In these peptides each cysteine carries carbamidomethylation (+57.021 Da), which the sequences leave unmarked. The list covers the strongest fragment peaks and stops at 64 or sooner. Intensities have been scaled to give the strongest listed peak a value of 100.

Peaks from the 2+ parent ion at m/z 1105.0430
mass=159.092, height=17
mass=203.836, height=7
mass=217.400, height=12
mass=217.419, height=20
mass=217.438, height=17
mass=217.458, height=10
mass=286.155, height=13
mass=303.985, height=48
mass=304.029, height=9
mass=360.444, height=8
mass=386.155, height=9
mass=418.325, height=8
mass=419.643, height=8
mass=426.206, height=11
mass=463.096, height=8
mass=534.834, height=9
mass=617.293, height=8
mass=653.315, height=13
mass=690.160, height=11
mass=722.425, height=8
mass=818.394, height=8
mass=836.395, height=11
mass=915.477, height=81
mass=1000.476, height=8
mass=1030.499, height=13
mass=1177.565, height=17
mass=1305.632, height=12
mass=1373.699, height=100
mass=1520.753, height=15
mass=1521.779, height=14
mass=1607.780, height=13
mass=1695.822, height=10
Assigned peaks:
- y9, 915.477
- y10, 1030.499
- y11, 1177.565
- y13, 1373.699
- y14, 1520.753
- y15, 1607.780
- b2, 286.155
- b8, 836.395
- b4-18, 426.206
- b8-18, 818.394
- W immonium, 159.092
Match: WVSAASSFPVFDPATGEEIAK
Estimated confidence: 90%
Theoretical neutral mass: 2208.0739 Da
Precursor mass error: -1.1 ppm
Measured neutral mass: 2208.071 Da
Order not fixed by the main ion series: W1-V2, S3-S6, P9-V10, P13-K21

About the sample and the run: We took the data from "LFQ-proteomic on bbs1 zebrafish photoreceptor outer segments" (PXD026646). The sample was obtained from Danio rerio. Experimental condition: material: photoreceptor outer segments (retina); genotype: wild type sibling; time: adult, 5 months; extract: sucrose gradient enriched outer segments. Protease: trypsin. The instrument was Q Exactive HF, and the fragmentation method was HCD.